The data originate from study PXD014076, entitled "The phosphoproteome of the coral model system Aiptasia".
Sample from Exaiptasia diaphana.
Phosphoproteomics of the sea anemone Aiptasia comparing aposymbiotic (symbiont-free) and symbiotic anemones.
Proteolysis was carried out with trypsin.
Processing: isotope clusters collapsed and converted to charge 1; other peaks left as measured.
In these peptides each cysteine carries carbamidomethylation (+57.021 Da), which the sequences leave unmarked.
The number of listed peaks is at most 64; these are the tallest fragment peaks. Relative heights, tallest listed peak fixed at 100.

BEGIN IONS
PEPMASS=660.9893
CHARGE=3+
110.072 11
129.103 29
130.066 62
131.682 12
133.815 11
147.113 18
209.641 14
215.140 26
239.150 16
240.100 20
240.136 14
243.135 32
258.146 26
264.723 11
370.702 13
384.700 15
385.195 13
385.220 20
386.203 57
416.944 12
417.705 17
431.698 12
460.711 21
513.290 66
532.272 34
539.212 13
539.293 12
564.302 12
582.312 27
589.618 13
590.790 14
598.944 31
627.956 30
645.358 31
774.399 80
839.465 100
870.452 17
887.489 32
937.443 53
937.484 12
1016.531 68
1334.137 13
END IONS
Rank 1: NNRKS[Phospho]WVELEIEQQK, 0.99
Formula: C82H134N25O30P; Precursor error: -0.3 ppm; Share of listed intensity explained: 52%; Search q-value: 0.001; Precursor neutral mass: 1979.946 Da; Order not fixed by the main ion series: N1-R3, S5-V7, E12-Q14
Peak annotations:
y6 774.399
y8 1016.531
b4 513.290
y3-NH3 386.203
y4 532.272
y7 887.489
EL internal 243.135
y5 645.358
y1-H2O 129.103
b5-H3PO4 582.312
y2-NH3 258.146
EL-CO internal 215.140
y3-H2O 385.220
y1 147.113
y7-NH3 870.452
b6-H3PO4^2 384.700
b3 385.195